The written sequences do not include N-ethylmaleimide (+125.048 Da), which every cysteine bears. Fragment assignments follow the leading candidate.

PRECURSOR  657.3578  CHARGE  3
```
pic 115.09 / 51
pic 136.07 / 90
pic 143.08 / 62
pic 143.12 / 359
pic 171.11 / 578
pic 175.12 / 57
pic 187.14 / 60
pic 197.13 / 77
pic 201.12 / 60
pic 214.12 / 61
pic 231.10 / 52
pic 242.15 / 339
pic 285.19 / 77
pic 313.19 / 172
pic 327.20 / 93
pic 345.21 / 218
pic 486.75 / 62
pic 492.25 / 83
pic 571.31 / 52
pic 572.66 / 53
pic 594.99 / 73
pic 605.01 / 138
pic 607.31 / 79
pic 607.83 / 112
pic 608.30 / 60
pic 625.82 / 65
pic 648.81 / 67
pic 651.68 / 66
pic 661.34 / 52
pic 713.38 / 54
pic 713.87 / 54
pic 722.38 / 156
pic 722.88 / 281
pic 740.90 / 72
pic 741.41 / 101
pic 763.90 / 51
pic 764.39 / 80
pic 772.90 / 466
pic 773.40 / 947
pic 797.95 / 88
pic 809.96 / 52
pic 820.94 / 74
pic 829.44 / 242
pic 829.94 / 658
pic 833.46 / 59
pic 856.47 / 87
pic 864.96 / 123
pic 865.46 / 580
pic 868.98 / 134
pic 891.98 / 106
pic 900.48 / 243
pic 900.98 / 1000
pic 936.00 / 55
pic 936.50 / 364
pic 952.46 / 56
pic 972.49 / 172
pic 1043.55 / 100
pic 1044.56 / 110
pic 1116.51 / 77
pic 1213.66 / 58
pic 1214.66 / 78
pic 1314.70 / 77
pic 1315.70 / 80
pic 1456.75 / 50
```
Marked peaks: a2 (143.12), b2 (171.11), int(AAA) (214.12), b3 (242.15), a4 (285.19), b4 (313.19), y3-H2O (327.20), y3 (345.21), y4 (492.25), precursor-NH3+++ (651.68), y13-H2O++ (713.38), y13-NH3++ (713.87), y13++ (722.38), y14-CH4SO++ (740.90), y14-CH4SO++ M+1 (741.41), y14-H2O++ (763.90), y14-NH3++ (764.39), y14++ (772.90), y15-NH3++ (820.94), y15++ (829.44), y16++ (864.96), y17-NH3++ (891.98), y17++ (900.48), y18++ (936.00), y9 (1043.55), y9 M+1 (1044.56), y11 (1213.66), y11 M+1 (1214.66), y12 (1314.70), y12 M+1 (1315.70)
Best candidate: VAAALTETGLSTHLIM(ox)PTK
Match confidence: 0.99
PTMs: oxidation on M16
Explained intensity: 43%
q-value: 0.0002
Residues the ladder does not order: G9-L10, S11-I15, P17-K19

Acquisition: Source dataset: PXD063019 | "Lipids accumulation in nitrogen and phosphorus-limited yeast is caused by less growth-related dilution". Organisms in this study: Yarrowia lipolytica and Rhodotorula toruloides. Experimental condition: strain: IFO0880; material: cells; method: label-free data-dependent acquisition, Orbitrap Fusion Lumos. Protease for the digest: trypsin. Precursors were fragmented using HCD.